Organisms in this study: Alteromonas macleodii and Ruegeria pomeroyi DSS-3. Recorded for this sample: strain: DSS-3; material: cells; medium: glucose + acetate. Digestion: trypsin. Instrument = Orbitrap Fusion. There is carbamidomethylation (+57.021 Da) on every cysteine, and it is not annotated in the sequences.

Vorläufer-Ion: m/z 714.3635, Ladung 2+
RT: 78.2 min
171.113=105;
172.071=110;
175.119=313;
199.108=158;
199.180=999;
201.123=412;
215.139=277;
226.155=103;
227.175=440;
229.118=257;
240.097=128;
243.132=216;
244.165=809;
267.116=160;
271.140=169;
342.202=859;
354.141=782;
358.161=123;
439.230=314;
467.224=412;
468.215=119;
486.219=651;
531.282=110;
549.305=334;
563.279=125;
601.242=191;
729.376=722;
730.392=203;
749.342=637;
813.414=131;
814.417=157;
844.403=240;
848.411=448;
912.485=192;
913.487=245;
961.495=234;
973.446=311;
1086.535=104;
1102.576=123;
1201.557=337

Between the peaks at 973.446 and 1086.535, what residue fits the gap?
A difference of 113.089 is observed; it matches leucine or isoleucine (L/I), residue mass 113.084.

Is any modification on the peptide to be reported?
No modifications to list.

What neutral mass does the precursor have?
Neutral mass: 1426.712 Da; formula: (m/z − 1.00728) × 2.

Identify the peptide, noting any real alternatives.
LLDIEDPTTADPK
Chance of being right: 99%

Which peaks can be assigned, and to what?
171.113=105 [n/a];
172.071=110 [n/a];
175.119=313 [n/a];
199.108=158 [n/a];
199.180=999 [a2];
201.123=412 [n/a];
215.139=277 [n/a];
226.155=103 [y2-H2O];
227.175=440 [b2];
229.118=257 [n/a];
240.097=128 [n/a];
243.132=216 [n/a];
244.165=809 [y2];
267.116=160 [n/a];
271.140=169 [n/a];
342.202=859 [b3];
354.141=782 [n/a];
358.161=123 [int DIE];
439.230=314 [n/a];
467.224=412 [n/a];
468.215=119 [n/a];
486.219=651 [int PTTAD];
531.282=110 [y5];
549.305=334 [n/a];
563.279=125 [n/a];
601.242=191 [n/a];
729.376=722 [y7];
730.392=203 [n/a];
749.342=637 [n/a];
813.414=131 [n/a];
814.417=157 [n/a];
844.403=240 [y8];
848.411=448 [n/a];
912.485=192 [n/a];
913.487=245 [n/a];
961.495=234 [n/a];
973.446=311 [y9];
1086.535=104 [y10];
1102.576=123 [n/a];
1201.557=337 [y11]

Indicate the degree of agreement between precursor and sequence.
Calculated m/z: 714.3668; error: -4.7 ppm.

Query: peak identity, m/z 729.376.
The peak at m/z 729.376 is the ion y7, which here means the last 7 residues (PTTADPK), charge 1+.

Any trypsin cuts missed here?
Zero missed sites.

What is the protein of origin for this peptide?
site-specific DNA-methyltransferase (adenine-specific) (SPO1926, Q5LS45, Ruegeria pomeroyi), residues 31 to 43.